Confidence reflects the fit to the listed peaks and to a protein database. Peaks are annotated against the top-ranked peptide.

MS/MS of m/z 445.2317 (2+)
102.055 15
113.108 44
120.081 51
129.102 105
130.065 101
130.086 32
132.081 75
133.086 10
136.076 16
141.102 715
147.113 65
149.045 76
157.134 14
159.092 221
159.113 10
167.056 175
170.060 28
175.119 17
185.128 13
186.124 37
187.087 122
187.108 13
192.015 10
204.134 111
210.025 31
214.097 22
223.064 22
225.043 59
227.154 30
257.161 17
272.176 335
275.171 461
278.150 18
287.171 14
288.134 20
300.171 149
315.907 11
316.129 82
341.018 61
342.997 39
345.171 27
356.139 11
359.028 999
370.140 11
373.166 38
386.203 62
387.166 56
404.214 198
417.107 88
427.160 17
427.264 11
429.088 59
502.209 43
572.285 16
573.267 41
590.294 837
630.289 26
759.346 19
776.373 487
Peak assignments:
- 102.055: E immonium
- 129.102: y1-H2O+
- 130.086: y1-NH3+
- 147.113: y1+
- 159.092: W immonium
- 186.124: y2-H2O+
- 187.108: y2-NH3+
- 204.134: y2+
- 257.161: y3-H2O+
- 272.176: a2+
- 275.171: y3+
- 288.134: internal-WE-CO
- 300.171: b2+
- 316.129: internal-WE
- 345.171: internal-WW-CO
- 373.166: internal-WW
- 386.203: y4-H2O+
- 387.166: internal-WEA
- 404.214: y4+
- 502.209: internal-WWE
- 572.285: y5-H2O+
- 573.267: y5-NH3+
- 590.294: y5+
- 759.346: y6-NH3+
- 776.373: y6+
Rank 1: IWWEAGK
Confidence: 0.99
Mods: none
Elemental formula: C44H60N10O10
Monoisotopic mass: 888.4494 Da
Intensity explained: 54%
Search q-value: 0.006
Order taken from the database: none

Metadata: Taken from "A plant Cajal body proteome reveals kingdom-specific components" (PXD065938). Origin (species): Nicotiana benthamiana. Sample conditions: material: leaf; extract: streptavidin-enriched biotinylated proteins; treatment: biotin labelling; method: Q Exactive HF, top7; pooled peak list. The protein sample was treated with trypsin for digestion. Fragment m/z values are singly charged equivalents where a charge could be assigned, and as recorded otherwise.